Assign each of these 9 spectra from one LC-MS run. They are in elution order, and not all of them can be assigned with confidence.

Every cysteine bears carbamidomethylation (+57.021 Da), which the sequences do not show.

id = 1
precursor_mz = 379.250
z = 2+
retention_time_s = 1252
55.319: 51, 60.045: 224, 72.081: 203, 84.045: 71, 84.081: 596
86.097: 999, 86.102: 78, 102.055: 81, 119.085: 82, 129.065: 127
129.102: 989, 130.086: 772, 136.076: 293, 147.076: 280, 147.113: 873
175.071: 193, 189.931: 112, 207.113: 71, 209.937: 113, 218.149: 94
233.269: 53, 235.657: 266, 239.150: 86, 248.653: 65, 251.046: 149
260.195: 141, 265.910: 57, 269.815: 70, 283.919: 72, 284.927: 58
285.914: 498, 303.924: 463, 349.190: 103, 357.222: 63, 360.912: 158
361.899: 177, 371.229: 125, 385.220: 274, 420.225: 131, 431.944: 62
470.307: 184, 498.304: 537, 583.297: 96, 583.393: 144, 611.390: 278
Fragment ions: none made
Top candidate: unidentified
Precursor neutral mass: 756.485 Da

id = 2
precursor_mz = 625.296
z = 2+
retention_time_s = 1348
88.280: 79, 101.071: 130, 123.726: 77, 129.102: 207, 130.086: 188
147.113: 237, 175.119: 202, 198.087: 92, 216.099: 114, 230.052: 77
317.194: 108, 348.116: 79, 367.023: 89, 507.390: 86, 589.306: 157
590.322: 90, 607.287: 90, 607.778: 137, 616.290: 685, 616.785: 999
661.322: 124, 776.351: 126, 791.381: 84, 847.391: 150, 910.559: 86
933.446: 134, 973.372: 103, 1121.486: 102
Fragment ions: none made
Top candidate: not identified
Precursor neutral mass: 1248.577 Da
Seems to contain ions of: VFRADSQEAAR, 2+, precursor 625.32. Ions: y1 175.119, y3 317.194, b5 589.306, y6 661.322, y7 776.351, y8 847.391, b8 933.446

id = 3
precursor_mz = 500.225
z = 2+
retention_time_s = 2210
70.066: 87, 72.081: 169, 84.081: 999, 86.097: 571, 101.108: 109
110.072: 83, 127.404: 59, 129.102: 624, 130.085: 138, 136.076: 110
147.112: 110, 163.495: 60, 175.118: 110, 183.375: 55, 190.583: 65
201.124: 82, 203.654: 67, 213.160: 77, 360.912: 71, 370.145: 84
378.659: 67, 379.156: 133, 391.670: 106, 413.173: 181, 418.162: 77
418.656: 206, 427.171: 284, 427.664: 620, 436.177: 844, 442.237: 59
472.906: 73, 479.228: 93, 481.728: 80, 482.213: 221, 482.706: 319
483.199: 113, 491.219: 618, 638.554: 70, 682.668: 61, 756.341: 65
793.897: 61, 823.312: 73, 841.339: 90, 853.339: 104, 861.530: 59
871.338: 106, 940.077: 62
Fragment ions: none made
Top candidate: no confident match
Precursor neutral mass: 998.435 Da

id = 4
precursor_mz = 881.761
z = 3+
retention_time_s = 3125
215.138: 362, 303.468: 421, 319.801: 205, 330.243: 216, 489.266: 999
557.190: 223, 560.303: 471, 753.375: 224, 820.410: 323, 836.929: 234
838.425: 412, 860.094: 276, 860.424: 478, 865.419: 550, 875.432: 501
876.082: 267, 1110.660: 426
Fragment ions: none made
Top candidate: no reliable match
Precursor neutral mass: 2642.261 Da

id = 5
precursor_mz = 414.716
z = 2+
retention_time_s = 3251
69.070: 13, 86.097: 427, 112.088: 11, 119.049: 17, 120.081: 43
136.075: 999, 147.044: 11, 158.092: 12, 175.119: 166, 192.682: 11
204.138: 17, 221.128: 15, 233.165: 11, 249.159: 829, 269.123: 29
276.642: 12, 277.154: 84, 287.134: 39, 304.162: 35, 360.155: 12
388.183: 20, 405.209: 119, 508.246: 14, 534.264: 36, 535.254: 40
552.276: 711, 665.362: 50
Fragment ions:
665.362 → y6
535.254 → b5
277.154 → y2-NH3
120.081 → F immonium
136.075 → Y immonium
Top candidate: YGGEKFK
Probability correct: 35%
Lower-ranked matches: n/a
Precursor neutral mass: 827.417 Da

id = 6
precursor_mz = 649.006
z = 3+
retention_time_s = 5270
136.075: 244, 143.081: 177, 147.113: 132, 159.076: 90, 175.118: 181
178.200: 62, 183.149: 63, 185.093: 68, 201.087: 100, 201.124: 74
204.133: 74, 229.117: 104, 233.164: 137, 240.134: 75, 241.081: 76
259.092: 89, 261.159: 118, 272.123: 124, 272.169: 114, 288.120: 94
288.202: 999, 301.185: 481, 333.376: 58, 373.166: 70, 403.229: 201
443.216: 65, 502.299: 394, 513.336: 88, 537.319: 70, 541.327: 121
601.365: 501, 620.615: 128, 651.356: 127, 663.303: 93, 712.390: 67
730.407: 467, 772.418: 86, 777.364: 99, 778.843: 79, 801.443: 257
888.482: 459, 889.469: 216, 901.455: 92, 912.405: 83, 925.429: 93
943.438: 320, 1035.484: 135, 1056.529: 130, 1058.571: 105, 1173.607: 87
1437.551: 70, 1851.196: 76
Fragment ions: none made
Top candidate: no confident match
Precursor neutral mass: 1943.996 Da
Seems to contain ions of: AAEELEKDGISAEVVDLR, 3+, precursor 648.67. Ions: b2 143.081, y1 175.118, b3 272.123, y2 288.202, y3 403.229, y4 502.299, y5 601.365, y6 730.407, y7 801.443, y8 888.482, b9 943.438, y11 1173.607

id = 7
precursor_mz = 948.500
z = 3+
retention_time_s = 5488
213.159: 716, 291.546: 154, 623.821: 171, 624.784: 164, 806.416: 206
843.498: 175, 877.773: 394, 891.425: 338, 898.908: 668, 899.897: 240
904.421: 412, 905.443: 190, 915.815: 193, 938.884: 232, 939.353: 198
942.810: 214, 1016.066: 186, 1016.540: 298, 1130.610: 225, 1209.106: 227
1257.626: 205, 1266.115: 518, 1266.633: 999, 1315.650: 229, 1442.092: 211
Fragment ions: none made
Top candidate: unidentified
Precursor neutral mass: 2842.478 Da

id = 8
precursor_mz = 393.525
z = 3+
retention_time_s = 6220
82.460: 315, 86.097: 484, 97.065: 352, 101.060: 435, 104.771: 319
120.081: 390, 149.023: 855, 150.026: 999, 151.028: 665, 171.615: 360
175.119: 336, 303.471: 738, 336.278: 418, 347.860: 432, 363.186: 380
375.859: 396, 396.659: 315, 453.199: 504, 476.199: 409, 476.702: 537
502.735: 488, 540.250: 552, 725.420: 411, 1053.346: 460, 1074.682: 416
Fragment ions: none made
Top candidate: unassigned
Precursor neutral mass: 1177.553 Da

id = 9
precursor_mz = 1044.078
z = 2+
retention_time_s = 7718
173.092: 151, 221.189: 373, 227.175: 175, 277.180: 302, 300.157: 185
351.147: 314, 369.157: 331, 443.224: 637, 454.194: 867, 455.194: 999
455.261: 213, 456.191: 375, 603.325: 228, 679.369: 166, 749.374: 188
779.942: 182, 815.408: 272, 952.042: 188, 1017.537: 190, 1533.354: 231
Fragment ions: none made
Top candidate: none found
Precursor neutral mass: 2086.141 Da

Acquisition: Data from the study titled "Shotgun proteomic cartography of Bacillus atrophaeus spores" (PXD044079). Taxon: Bacillus atrophaeus ATCC 9372. The sample: strain: ATCC 9372; material: spores; extract: SDS-PAGE single band, trypsin digest. Digested with trypsin. Run on Q Exactive HF.